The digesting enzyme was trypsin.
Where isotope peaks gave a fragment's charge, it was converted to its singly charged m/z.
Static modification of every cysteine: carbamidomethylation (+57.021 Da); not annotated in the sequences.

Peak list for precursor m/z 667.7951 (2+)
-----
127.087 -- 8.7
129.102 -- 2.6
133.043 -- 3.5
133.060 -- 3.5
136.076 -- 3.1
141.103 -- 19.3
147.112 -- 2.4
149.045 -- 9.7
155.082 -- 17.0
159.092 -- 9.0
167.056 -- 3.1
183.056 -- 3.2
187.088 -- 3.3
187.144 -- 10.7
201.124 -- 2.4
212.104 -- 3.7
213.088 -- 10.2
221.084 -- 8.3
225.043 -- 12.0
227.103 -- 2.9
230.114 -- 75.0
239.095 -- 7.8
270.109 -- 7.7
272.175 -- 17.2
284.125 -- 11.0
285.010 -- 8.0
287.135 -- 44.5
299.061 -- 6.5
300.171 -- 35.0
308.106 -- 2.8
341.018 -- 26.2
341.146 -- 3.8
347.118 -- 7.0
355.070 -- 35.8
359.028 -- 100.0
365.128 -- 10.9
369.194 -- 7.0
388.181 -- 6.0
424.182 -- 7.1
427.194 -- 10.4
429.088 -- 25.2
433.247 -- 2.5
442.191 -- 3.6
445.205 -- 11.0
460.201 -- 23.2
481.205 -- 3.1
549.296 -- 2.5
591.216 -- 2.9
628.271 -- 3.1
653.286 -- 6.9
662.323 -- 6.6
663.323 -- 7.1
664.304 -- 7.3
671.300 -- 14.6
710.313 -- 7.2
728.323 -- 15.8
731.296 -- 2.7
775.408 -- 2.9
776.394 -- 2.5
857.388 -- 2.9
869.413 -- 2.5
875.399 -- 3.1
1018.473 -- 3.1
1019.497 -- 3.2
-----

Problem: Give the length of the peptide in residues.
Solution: The peptide has 12 residues.

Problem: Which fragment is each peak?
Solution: y2+ at 230.114, y3+ at 287.135, b2+ at 300.171, b3+ at 460.201, a2+ at 272.175, internal GP at 155.082, y8+ at 728.323, y7+ at 671.300, internal GPE at 284.125, y5+ at 445.205, internal CFG at 365.128, y5-H2O+ at 427.194, y2-NH3+ at 213.088, imm. W at 159.092, internal GP-CO at 127.087, y3-NH3+ at 270.109, y8-H2O+ at 710.313, internal WC at 347.118, y7-H2O+ at 653.286, y4+ at 388.181, internal GPEG at 341.146, y2-H2O+ at 212.104, b3-H2O+ at 442.191, y1+ at 133.060, imm. C(cam) at 133.043, y9+ at 875.399, internal PE at 227.103, y9-H2O+ at 857.388, internal CF at 308.106

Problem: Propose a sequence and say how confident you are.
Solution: IWCFGPEGTGPN, probability 99%

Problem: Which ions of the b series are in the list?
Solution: b2 and b3.

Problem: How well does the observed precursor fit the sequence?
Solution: Compared with the calculated m/z (667.7953), the error amounts to -0.4 ppm.